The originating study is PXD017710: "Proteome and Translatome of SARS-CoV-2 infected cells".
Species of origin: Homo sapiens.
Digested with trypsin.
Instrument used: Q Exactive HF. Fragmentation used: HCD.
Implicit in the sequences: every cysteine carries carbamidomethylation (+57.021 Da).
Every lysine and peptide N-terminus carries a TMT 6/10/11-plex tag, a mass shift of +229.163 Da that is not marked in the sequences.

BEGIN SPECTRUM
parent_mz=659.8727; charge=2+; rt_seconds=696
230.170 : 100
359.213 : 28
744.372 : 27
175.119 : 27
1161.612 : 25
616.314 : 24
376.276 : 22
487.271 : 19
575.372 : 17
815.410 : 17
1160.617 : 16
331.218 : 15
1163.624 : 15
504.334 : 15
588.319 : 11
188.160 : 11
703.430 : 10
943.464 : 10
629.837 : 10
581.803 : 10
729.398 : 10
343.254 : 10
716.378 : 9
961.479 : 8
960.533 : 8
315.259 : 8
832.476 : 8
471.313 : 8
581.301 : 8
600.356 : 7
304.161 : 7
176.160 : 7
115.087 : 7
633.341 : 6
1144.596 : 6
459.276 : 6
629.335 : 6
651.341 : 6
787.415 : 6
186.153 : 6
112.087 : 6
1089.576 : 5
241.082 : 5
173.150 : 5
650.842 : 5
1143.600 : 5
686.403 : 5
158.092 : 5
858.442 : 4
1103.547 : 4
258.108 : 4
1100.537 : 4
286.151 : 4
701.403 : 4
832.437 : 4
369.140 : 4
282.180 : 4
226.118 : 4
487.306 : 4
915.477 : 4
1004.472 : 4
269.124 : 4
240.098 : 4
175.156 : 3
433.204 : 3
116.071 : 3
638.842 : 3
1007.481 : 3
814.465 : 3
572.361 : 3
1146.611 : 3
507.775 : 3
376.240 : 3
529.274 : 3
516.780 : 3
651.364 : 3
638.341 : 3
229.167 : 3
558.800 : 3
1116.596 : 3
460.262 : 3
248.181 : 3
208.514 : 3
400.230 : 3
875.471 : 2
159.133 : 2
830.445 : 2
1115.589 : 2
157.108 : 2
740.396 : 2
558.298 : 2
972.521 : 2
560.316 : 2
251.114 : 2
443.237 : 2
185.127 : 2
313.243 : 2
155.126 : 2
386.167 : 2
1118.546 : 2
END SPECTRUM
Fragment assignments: 376.276: y1+, 504.334: y2+, 575.372: y3+, 703.430: y4+, 832.476: y5+, 960.533: y6+, 359.213: b1+, 487.271: b2+, 616.314: b3+, 744.372: b4+, 815.410: b5+, 943.464: b6+, 487.306: y2-NH3+, 686.403: y4-NH3+, 814.465: y5-H2O+, 331.218: a1+, 459.276: a2+, 588.319: a3+, 716.378: a4+, 787.415: a5+, 915.477: a6+, 651.364: prec-NH3++, 386.167: int. QEQ, 230.170: tag ion
Proposed sequence: EQEQAQK (99%)
Modifications: only the fixed ones
Elemental formula: C50[13C]8H97N13[15N]2O19
Mass error: +1.1 ppm
Cleavages seen: 6 of 6
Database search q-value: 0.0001
Protein match: SCY1-like protein 2 (SCYL2, Q6P3W7)
Protein positions: 689-695
Species: Homo sapiens
Measured neutral mass: 1317.731 Da
Residues whose order the peaks leave open: none